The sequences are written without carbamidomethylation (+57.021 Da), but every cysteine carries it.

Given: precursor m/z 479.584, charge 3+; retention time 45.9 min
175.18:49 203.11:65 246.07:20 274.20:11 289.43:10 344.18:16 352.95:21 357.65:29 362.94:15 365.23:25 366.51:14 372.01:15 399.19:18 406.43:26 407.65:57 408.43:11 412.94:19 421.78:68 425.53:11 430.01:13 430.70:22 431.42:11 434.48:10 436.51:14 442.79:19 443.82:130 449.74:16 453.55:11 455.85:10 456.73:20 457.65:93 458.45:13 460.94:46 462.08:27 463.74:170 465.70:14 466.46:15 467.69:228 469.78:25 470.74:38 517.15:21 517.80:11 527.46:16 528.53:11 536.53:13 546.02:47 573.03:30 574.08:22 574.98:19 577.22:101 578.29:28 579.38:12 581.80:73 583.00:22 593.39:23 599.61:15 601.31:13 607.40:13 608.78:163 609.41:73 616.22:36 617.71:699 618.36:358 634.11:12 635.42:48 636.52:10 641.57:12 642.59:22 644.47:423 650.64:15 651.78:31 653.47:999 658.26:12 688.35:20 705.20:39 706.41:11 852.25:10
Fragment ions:
mz,ion
365.23,y3 +LVK[Label:13C(6)]
577.22,y5 +PD
705.20,y6 +Q
617.71,y11^2
653.47,y12^2 +A
203.11,b2 +MA
430.70,b8^2
593.39,b11^2 +PDL
608.78,y11-18^2
644.47,y12-18^2
578.29,y5+i
Candidate: MASGHTFQPDLVK[Label:13C(6)]
Match confidence: 0.99
PTMs: a heavy SILAC label on K13; Chemical formula: C57[13C]6H99N17O19S; Theoretical neutral mass: 1435.7225 Da; Explained intensity: 52%; Bonds covered: 6 of 12; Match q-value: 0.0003; Protein's organism: Mus musculus; Precursor neutral mass: 1435.730 Da; Order not shown by the fragments: S3-F7, P9-D10, V12-K13

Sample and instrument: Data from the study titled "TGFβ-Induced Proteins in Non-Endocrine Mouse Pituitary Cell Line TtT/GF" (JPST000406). organism=Mus musculus. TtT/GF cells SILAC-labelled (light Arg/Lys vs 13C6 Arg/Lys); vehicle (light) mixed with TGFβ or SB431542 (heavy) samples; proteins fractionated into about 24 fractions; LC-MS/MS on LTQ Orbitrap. The sample: strain: TtT/GF; material: cultured cells; silac mix: vehicle (light) and SB431542 TGFβ receptor I inhibitor (heavy); fraction: fraction 14. Proteins were proteolysed with trypsin. Measured on LTQ Orbitrap. Fragment m/z values are accurate only to about 0.5.